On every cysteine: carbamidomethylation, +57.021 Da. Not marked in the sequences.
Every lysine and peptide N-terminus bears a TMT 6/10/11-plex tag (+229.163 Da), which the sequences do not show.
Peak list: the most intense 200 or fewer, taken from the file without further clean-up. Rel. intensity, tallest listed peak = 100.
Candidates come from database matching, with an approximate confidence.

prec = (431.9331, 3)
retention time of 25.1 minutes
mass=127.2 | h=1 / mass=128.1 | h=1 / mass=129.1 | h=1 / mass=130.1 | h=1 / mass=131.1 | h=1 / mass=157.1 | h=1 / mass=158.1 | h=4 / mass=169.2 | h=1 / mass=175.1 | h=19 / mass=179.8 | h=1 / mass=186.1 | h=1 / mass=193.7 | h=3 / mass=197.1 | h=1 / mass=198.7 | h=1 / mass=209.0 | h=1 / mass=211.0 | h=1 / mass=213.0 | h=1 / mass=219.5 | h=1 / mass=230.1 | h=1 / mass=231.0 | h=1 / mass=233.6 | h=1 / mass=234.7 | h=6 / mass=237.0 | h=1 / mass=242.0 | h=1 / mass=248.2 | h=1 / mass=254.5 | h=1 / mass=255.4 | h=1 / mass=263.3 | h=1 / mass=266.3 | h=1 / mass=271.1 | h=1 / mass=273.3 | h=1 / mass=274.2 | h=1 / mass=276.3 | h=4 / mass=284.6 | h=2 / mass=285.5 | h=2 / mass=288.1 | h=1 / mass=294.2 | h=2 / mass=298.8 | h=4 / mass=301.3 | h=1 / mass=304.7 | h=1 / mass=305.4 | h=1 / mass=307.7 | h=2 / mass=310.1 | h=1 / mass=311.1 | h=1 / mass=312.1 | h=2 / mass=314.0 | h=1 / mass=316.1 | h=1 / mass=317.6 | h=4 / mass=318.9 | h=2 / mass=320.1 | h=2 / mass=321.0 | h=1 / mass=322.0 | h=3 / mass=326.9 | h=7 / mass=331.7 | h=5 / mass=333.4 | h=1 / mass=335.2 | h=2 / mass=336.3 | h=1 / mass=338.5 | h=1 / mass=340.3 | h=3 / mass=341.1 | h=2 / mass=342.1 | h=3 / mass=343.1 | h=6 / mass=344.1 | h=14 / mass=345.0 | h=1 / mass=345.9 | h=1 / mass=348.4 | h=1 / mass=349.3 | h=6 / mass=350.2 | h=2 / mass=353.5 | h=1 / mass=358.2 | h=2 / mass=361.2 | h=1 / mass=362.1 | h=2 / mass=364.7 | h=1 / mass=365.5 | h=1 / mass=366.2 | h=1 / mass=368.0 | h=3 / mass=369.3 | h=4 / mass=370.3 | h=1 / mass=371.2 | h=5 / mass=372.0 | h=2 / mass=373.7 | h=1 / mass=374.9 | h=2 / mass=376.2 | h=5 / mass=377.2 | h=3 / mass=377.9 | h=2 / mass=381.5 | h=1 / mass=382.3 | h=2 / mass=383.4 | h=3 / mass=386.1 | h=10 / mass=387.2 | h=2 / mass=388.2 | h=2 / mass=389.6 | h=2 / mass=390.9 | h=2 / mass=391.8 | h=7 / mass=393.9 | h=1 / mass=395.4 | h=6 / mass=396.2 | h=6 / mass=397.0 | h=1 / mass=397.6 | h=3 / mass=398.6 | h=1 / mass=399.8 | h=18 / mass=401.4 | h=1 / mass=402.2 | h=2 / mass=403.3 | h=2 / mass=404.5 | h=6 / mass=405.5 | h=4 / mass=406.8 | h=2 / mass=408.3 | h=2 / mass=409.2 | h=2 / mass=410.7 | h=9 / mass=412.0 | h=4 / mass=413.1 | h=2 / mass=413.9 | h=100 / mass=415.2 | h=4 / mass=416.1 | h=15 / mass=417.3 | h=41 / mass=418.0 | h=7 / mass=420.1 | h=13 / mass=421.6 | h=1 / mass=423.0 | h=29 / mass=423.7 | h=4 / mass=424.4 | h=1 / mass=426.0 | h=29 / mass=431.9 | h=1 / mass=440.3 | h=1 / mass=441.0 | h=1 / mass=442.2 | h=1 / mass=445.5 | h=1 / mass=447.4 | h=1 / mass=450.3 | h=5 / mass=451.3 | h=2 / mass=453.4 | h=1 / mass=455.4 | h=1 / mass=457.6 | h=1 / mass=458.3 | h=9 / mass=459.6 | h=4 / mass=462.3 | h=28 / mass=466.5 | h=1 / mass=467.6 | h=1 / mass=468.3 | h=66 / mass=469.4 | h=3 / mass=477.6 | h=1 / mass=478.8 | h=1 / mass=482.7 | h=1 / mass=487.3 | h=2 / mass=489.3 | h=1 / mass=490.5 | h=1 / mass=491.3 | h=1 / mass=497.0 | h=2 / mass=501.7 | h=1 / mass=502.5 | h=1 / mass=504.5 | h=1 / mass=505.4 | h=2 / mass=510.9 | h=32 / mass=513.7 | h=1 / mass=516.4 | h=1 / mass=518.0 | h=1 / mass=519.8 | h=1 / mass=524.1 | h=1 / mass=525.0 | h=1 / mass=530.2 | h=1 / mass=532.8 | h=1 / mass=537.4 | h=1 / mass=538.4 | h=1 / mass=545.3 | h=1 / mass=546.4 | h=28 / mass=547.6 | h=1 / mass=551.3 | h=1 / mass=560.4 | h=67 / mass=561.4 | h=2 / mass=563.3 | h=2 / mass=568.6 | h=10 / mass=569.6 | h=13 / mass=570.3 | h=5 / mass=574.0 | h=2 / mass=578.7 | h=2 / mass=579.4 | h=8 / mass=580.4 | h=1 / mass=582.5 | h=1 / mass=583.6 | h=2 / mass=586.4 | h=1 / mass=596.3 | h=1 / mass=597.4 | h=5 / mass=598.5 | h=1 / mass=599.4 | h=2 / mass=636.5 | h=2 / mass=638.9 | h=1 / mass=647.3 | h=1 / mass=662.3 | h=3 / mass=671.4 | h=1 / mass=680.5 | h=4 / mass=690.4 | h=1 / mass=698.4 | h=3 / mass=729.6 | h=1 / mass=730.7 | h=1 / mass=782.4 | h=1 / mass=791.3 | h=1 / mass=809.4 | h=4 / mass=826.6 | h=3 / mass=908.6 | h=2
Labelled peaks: 175.1 (y1 +R); 371.2 (y3 +PV); 468.3 (y4 +P); 234.7 (y4++); 597.4 (y5 +E); 698.4 (y6 +T); 386.1 (b1 +R); 826.6 (b5); 413.9 (b5++); 462.3 (b6++ +P); 510.9 (b7++ +P); 560.4 (b8++ +V); 579.4 (b3-NH3 or y5-H2O); 426.0 (parent-H2O+++); 387.2 (b1 13C); 469.4 (y4 13C); 598.5 (y5 13C)
Peptide call: RPLTEPPVR
How sure: 99%
Other contenders: none in contention
Explained intensity: 43%
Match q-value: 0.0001
From protein: UBX domain-containing protein 7 (UBXN7, O94888)
Position in protein: 364-372
Taxon: Homo sapiens
Neutral mass: 1292.777 Da
Order taken from the database: P2-L3

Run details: Sample source (organism): Homo sapiens. Sample details: run type: fraction series; strain: Jurkat; material: cells; health: T-cell acute lymphoblastic leukemia cell line; time: 4 hours; tmt channels: vehicle (DMSO) x3, ALV1 1 µM, ALV2 1 µM; fraction: 17. The digest was prepared with trypsin. Spectra were recorded on Orbitrap Fusion Lumos using CID fragmentation. Fragment tolerance: 0.5 m/z.